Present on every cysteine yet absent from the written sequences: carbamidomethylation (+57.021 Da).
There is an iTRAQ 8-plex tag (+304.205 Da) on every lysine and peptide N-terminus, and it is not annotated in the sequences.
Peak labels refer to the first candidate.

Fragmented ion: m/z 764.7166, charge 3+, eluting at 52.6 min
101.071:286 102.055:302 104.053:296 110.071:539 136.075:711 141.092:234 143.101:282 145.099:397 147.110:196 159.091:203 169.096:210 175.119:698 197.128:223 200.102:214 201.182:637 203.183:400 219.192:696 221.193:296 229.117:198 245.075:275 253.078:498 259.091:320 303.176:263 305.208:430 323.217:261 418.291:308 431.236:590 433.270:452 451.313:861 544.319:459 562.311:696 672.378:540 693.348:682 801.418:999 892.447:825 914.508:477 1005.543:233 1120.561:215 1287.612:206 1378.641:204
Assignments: 801.42 = y6, 892.45 = b5, 175.12 = y1, 562.31 = b2, 693.35 = b3, 431.24 = y3, 672.38 = y5, 914.51 = y7, 544.32 = y4, 433.27 = b1, 259.09 = internal EE, 102.06 = immonium E, 104.05 = immonium M, 101.07 = immonium Q, 245.08 = internal DE, 303.18 = y2, 1120.56 = b7, 200.10 = internal AQ, 1287.61 = y10, 1378.64 = b9, 229.12 = internal LD
Sequence: QEMAQLDEEIEQLQQR
Reliability: 99%
Lower-ranked matches: nothing close
Mods: only the fixed ones
Calculated mass: 2291.1370 Da
Share of listed intensity explained: 55%
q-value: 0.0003
From protein: Uncharacterized protein (C7M84_000849, A0A3R7SXV6)
Position in protein: 303-318
Taxon: Penaeus vannamei
Precursor neutral mass: 2291.128 Da
Stretches of unproven order: A4-Q5

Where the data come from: The sample under study is from Penaeus vannamei. The sample: material: hepatopancreas; treatment: white spot syndrome virus infection; time: 12 h post infection. Proteins were digested with trypsin. MS instrument: Q Exactive HF.